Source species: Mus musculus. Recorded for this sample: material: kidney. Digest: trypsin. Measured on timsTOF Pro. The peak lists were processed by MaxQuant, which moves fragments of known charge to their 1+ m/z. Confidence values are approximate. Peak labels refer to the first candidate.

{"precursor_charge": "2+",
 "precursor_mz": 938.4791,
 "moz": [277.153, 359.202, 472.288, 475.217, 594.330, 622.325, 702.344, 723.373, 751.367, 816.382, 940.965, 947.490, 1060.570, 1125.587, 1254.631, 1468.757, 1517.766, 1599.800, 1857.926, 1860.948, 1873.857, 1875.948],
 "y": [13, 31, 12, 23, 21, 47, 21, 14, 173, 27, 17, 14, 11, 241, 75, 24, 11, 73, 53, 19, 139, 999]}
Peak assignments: {"359.202": "y3", "472.288": "y4", "702.344": "y6", "816.382": "y7", "1125.587": "y10", "1254.631": "y11", "1468.757": "y12", "1599.800": "y13", "277.153": "b2", "622.325": "b4", "751.367": "b5", "947.490": "b7", "1060.570": "b8", "1517.766": "b12", "594.330": "a4", "723.373": "a5", "1875.948": "precursor"}
Interpretation: YLMK(hib)EPVLNDDLPSR, probability 90%
Mods: hydroxyisobutyrylation on K4
Calculated monoisotopic mass: 1874.9448 Da
Precursor error: -0.6 ppm
Intensity explained: 88%
Backbone bonds with an ion: 9 of 14
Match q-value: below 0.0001
From protein: Dimethylaniline monooxygenase [N-oxide-forming] 2 (Fmo2, Q8K2I3)
Protein positions: 277-291
Organism: Mus musculus
Observed mass: 1874.944 Da
Order not shown by the fragments: Y1-L2, P6-V7, P13-R15